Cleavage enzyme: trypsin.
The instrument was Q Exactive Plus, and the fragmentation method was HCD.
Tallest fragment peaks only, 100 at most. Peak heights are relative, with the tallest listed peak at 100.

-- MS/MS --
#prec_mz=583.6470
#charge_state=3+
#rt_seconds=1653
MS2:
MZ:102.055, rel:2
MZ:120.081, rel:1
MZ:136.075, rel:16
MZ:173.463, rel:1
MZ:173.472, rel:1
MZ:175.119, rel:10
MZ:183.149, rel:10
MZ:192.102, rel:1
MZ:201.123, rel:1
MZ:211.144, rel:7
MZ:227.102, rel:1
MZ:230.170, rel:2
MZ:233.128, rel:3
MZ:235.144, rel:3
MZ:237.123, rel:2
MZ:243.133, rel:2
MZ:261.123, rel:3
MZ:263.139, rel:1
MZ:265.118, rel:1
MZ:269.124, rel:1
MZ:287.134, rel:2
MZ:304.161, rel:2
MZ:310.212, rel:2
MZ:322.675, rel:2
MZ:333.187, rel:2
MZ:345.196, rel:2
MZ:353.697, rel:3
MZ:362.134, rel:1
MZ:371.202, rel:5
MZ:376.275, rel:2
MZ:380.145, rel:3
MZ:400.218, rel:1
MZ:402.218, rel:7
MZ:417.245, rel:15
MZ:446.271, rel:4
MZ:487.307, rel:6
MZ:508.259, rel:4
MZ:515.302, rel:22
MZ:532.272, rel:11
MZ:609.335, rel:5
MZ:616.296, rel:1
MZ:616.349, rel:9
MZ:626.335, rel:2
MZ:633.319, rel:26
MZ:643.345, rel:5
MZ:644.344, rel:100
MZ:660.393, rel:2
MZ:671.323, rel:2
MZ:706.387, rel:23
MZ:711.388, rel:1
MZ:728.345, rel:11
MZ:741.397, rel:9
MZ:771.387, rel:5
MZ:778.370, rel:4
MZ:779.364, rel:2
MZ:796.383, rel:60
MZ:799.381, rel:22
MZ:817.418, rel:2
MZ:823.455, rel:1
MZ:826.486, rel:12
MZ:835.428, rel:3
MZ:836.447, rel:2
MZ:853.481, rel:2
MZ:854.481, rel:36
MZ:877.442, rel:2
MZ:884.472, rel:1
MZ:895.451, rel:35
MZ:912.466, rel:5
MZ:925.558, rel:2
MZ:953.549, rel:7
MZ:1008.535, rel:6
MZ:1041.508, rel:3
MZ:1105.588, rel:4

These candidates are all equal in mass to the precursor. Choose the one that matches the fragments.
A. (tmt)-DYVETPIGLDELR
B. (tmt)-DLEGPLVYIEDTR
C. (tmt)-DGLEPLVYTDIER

C - (tmt)-DGLEPLVYTDIER. Totals of matched b and y ions: 5 for A, 11 for B and 16 for C.

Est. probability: 99%
Peak annotations:
imm E: 102.055
imm Y: 136.075
y1+: 175.119
internal PL-CO: 183.149
internal PL: 211.144
internal EP: 227.102
tag ion: 230.170
internal VY-CO: 235.144
internal YT-CO: 237.123
internal LE: 243.133
internal VY: 263.139
internal YT: 265.118
y2-NH3+: 287.134
y2+: 304.161
internal PLV: 310.212
b1+: 345.196
internal YTD-H2O: 362.134
internal YTD: 380.145
y3-NH3+: 400.218
b2+: 402.218
y3+: 417.245
a3+: 487.307
b3+: 515.302
y4+: 532.272
y5-NH3+: 616.296
a4+: 616.349
b4-H2O+: 626.335
y5+: 633.319
b4+: 644.344
b5+: 741.397
y6-H2O+: 778.370
y6-NH3+: 779.364
y6+: 796.383
a6+: 826.486
b6+: 854.481
y7-H2O+: 877.442
y7+: 895.451
a7+: 925.558
b7+: 953.549
y8+: 1008.535
y9+: 1105.588
Likely interfering peptide: (tmt)-YDYGALEPYISAR, 3+, precursor 582.97. Ions: y3+ 333.187, y4+ 446.271, b2+ 508.259, y5+ 609.335, b3+ 671.323, y6+ 706.387, b4+ 728.345, b5+ 799.381, y7+ 835.428, b6+ 912.466, b7+ 1041.508